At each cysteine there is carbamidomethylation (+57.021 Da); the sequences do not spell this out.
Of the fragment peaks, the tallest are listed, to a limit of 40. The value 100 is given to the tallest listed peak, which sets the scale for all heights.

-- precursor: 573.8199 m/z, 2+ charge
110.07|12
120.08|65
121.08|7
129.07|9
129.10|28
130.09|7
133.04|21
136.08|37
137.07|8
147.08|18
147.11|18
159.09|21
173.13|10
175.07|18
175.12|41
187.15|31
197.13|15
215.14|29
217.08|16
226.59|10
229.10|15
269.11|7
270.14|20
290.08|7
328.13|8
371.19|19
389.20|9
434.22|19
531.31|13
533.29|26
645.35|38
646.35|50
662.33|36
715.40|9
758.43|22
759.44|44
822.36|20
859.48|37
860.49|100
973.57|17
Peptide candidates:
  SSITINGWLR, probability 0.99
Mods: none
Share of listed intensity explained: 27%
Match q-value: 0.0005
Measured neutral mass: 1145.625 Da
Cleavage: one end was not made by the enzyme
Order not fixed by the main ion series: G7-L9
Fragment ions: 147.08 (a2+) | 159.09 (imm(W)) | 175.07 (b2+) | 175.12 (y1+) | 270.14 (b3-H2O+) | 371.19 (b4-H2O+) | 389.20 (b4+) | 531.31 (y4+) | 645.35 (y5+) | 758.43 (y6+) | 859.48 (y7+)

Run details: The sample comes from Arabidopsis thaliana. Thylakoid proteins reduced (TCEP), alkylated (iodoacetamide), trypsin in-solution digest, C18 desalting; nano-LC (Ultimate 3000, PepMap C18) on Orbitrap Exploris 240 with a long acetonitrile gradient; 15N metabolic labelling for turnover. Protease used: trypsin. The instrument in this experiment was Orbitrap Exploris 240; ions were fragmented by HCD.